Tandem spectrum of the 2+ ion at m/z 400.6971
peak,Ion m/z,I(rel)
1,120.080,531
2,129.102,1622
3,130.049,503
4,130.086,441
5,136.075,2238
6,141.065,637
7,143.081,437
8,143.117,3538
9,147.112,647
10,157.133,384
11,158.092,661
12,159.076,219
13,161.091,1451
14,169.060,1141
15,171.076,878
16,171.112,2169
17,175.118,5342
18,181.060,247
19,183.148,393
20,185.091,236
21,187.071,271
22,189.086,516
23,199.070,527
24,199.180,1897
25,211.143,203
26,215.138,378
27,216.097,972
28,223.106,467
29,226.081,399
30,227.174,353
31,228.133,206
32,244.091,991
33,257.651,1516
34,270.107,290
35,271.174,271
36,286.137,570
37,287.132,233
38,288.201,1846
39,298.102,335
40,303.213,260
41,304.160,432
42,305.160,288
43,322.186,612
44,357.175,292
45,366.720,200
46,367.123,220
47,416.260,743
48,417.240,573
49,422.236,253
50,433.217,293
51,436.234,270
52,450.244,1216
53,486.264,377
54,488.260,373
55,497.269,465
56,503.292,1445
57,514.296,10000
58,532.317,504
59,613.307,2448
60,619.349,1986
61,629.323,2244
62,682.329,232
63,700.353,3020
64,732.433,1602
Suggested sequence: [Gln->pyro-Glu]-QGESQLR (99%)
PTMs: cyclisation to pyroglutamate on the N-terminus; Formula: C32H53N11O13; Calculated mass: 799.3824 Da; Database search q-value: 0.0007; Source protein: Titin (Ttn, A2ASS6); Position in protein: 16550-16556; Measured neutral mass: 799.380 Da
Interpreted peaks: [(175.118, "y1"), (288.201, "y2"), (503.292, "y4"), (169.060, "b2"), (416.260, "y3"), (158.092, "y1-NH3"), (141.065, "a2"), (486.264, "y4-NH3"), (298.102, "b3"), (270.107, "a3"), (271.174, "y2-NH3"), (367.123, "b4-H2O")]

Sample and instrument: The sample was obtained from Mus musculus. Recorded for this sample: strain: C57BL/6J; material: quadriceps muscle; extract: multiplexed kinase inhibitor bead enrichment. The proteins were cleaved with trypsin. MS2 spectra: HCD, acquired on Q Exactive HF.